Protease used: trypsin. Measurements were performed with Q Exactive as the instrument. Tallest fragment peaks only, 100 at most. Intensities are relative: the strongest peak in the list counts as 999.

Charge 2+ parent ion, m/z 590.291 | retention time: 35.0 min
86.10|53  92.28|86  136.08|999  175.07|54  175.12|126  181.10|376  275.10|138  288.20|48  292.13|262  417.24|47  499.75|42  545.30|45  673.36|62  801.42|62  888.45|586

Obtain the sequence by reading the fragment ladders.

From precursor m/z 590.291 and charge 2+, the neutral mass comes to 1178.567 Da.

The y series is read from the C-terminus and starts from water plus a proton (19.018):
y1 175.12: +156.10 = R
y2 288.20: +113.08 = L/I
y3 417.24: +129.04 = E
y4 545.30: +128.06 = Q
y5 673.36: +128.06 = Q
y6 801.42: +128.06 = Q
y7 888.45: +87.03 = S
Taking the last y ion from MH+ leaves 291.12 = a mass that would fit Q + Y

These singly charged ions give only part of the sequence: <291.12>SQQQELR. Read L as L or I.

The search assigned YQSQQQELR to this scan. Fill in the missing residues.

YQ accounts for the 291.12 gap (calc. 291.122).
The whole peptide comes to 1178.568 Da, against 1178.567 measured.

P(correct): 99%
Ion assignments: 86.10: immonium L/I, 136.08: immonium Y, 175.12: y1, 275.10: b2-NH3, 288.20: y2, 292.13: b2, 417.24: y3, 499.75: y8-H2O²⁺, 545.30: y4, 673.36: y5, 801.42: y6, 888.45: y7